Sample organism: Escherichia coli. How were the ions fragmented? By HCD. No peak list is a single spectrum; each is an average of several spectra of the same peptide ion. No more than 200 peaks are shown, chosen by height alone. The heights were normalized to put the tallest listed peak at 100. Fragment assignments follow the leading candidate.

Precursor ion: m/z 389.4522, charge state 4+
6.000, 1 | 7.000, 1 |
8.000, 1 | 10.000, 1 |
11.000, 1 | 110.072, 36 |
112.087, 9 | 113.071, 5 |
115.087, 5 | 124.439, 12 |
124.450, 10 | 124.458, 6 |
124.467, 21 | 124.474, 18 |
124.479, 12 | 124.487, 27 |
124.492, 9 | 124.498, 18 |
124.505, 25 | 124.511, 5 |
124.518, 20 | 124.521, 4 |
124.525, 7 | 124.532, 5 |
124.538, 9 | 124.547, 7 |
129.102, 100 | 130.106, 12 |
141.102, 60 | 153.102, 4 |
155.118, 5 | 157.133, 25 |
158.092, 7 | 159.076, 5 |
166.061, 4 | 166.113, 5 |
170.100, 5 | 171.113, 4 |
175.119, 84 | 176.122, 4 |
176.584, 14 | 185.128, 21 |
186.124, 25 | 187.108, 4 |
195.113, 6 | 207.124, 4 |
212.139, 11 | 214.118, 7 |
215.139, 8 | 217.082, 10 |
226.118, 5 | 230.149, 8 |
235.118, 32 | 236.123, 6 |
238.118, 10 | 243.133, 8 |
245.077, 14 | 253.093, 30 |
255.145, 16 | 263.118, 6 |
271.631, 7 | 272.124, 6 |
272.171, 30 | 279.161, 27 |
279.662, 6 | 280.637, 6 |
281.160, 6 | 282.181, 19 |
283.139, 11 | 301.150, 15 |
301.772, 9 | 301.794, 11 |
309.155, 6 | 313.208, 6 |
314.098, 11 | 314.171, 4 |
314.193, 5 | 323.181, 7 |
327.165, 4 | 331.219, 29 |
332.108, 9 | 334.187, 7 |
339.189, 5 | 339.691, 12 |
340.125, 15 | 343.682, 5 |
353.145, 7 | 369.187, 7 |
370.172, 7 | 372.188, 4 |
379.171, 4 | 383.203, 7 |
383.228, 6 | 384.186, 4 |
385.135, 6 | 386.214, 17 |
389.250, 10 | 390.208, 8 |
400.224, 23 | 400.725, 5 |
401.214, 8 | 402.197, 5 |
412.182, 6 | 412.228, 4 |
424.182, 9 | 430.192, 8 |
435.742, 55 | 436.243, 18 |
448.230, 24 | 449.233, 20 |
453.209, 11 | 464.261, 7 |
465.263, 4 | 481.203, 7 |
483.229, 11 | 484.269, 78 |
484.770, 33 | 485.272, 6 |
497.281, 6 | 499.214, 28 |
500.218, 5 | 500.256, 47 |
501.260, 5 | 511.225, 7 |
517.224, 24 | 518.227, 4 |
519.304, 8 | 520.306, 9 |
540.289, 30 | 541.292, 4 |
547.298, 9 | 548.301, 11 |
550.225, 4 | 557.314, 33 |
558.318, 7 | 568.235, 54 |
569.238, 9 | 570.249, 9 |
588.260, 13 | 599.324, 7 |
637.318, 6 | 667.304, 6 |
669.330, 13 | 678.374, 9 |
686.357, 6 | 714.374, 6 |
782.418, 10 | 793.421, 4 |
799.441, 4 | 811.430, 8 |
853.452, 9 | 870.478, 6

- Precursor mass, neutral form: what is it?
  Take the m/z, subtract 1.00728, multiply what remains by 4, and you get 1553.780 Da.

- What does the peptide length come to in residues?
  14 residues.

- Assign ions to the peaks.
  175.119: y1 +R | 331.219: y2 +R | 166.113: y2^2 | 557.314: y4 +PE | 279.161: y4^2 | 686.357: y5 +E | 343.682: y5^2 | 799.441: y6 +L | 400.224: y6^2 | 870.478: y7 +A | 435.742: y7^2 | 484.269: y8^2 +P | 323.181: y8^3 | 186.124: b2 +GK | 301.150: b3 +D | 430.192: b4 +E | 517.224: b5 +S | 588.260: b6 +A | 158.092: y1-17 | 313.208: y2-18 | 314.193: y2-17 | 540.289: y4-17 | 669.330: y5-17 | 782.418: y6-17 | 853.452: y7-17 | 283.139: b3-18 | 412.182: b4-18 | 499.214: b5-18 | 570.249: b6-18 | 667.304: b7-18 | 402.197: a4 | 282.181: internal PAL | 314.098: internal DES-18 | 314.171: internal ALE | 327.165: internal SAPA | 332.108: internal DES | 383.203: internal PER | 637.318: internal PALEPE | 112.087: immonium R-17 | 176.122: y1 13C | 279.662: y4^2 13C | 400.725: y6^2 13C | 436.243: y7^2 13C | 484.770: y8^2 13C | 485.272: y8^2 13C2 | 500.218: b5-18 13C | 518.227: b5 13C | 541.292: y4-17 13C | 558.318: y4 13C

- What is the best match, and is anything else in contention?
  GKDESAPALEPERR
Confidence in the match: 99%
Next best: none